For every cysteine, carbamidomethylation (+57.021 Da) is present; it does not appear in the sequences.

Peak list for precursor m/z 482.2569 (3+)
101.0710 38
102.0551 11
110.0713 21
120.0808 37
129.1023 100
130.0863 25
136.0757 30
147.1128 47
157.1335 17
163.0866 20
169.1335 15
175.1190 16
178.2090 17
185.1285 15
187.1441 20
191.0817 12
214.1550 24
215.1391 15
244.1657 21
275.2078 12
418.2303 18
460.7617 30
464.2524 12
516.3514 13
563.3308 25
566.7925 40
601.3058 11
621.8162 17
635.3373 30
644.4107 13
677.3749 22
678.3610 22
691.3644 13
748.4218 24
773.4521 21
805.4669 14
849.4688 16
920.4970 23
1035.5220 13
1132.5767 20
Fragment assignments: Q immonium at 101.07, F immonium at 120.08, a2+ at 157.13, y1+ at 175.12, b2+ at 185.13, y4+ at 563.33, y9++ at 566.79, y10-H2O++ at 621.82, y5+ at 677.37, y6+ at 805.47, y7+ at 920.50, y8+ at 1035.52, y9+ at 1132.58
Best match: IAQPDN(deam)KNFQLR, 0.85; IAQPDNKN(deam)FQLR, 0.10
Localization is not certain.
PTMs: deamidation on N6; Monoisotopic mass: 1443.7470 Da; Precursor mass error: +1.3 ppm; Matched intensity: 33%; Bonds covered: 8 of 11; Order taken from the database: I1-A2, F9-L11

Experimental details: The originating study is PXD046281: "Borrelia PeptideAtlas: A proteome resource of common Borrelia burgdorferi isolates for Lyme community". Sample from Borreliella burgdorferi. Experimental condition: run type: fraction series; strain: B31-5A4; extract: total proteome, high pH reversed-phase fractionation; fraction: fraction 1.